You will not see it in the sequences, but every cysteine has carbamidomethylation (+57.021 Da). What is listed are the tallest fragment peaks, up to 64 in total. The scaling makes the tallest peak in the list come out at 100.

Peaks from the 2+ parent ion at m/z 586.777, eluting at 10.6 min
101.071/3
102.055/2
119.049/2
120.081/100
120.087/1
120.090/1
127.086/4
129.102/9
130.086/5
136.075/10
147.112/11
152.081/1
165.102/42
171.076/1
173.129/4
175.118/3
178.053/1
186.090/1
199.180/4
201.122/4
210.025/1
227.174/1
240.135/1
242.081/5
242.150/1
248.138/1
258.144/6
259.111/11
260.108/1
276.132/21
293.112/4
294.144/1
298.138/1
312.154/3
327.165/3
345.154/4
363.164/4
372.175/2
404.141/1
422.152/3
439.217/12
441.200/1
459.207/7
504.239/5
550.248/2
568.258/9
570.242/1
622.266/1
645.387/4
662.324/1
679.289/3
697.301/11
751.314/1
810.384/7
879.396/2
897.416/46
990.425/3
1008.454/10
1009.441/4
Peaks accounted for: 147.112: y1 +K, 439.217: y3 +YE, 568.258: y4 +E, 697.301: y5 +E, 810.384: y6 +I, 276.132: b2 +FQ, 363.164: b3 +S, 129.102: y1-H2O, 130.086: y1-NH3, 258.144: y2-H2O, 550.248: y4-H2O, 679.289: y5-H2O, 1008.454: y8-NH3, 504.239: y8-H2O++, 345.154: b3-H2O, 248.138: a2, 173.129: internal SI-CO, 201.122: internal SI, 293.112: internal EY, 372.175: internal IEE, 404.141: internal EEY-H2O, 422.152: internal EEY, 459.207: internal SIEE, 101.071: imm(Q), 102.055: imm(E), 120.081: imm(F), 136.075: imm(Y)
Best hit: FQSIEEYEK
Match confidence: 0.99
Modifications: none; Chemical formula: C53H77N11O19; Monoisotopic mass: 1171.5397 Da; Intensity explained: 62%; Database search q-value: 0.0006; Residues the ladder does not order: F1-Q2, Y7-E8

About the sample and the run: The study covers Dictyostelium discoideum and Salmonella enterica subsp. enterica serovar Typhimurium str. 14028S. Experimental condition: fraction: gel slice 1. Protease for the digest: trypsin. Mass spectrometer Q Exactive, fragmentation HCD.